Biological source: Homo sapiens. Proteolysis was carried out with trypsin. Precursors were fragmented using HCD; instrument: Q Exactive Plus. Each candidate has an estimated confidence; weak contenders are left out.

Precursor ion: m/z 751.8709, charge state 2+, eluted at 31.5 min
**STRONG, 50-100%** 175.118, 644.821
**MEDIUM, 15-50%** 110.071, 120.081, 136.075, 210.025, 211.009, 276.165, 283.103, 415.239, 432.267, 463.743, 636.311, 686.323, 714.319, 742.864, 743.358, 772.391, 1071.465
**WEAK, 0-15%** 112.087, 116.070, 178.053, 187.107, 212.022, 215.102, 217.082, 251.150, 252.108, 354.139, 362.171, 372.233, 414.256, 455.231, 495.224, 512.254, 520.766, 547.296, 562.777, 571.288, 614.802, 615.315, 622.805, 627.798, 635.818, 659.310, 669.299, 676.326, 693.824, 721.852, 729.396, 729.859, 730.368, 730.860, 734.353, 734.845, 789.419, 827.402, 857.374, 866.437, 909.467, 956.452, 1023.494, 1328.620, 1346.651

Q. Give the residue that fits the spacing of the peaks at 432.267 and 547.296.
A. They sit 115.029 apart, and that matches aspartate (D) (residue mass 115.027).

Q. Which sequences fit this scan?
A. VDFTNHLEDTRR, confident, 99%

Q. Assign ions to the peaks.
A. y1+ (175.12), y3+ (432.27), y4+ (547.30), y6+ (789.42), y7++ (463.74), y8++ (520.77), y9++ (571.29), y10++ (644.82), b2+ (215.10), b3+ (362.17), b6+ (714.32), b7+ (827.40), b8+ (956.45), b9+ (1071.47), b11+ (1328.62), y3-H2O+ (414.26), y3-NH3+ (415.24), y5-NH3+ (659.31), y6-NH3+ (772.39), y7-NH3++ (455.23), y8-NH3+ (1023.49), y8-NH3++ (512.25), y9-NH3++ (562.78), y10-H2O++ (635.82), y10-NH3++ (636.31), y11-NH3++ (693.82), a2+ (187.11), a6+ (686.32), prec-H2O++ (742.86), prec-NH3++ (743.36), int(DT) (217.08), int(HL) (251.15), int(NH) (252.11), H immonium (110.07), R-NH3 immonium (112.09), F immonium (120.08)

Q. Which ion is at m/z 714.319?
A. m/z 714.319 is identified as b6+, representing the first 6 residues (VDFTNH), charge 1+.

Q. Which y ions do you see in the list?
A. y1, y3, y4, y6, y7, y8, y9 and y10.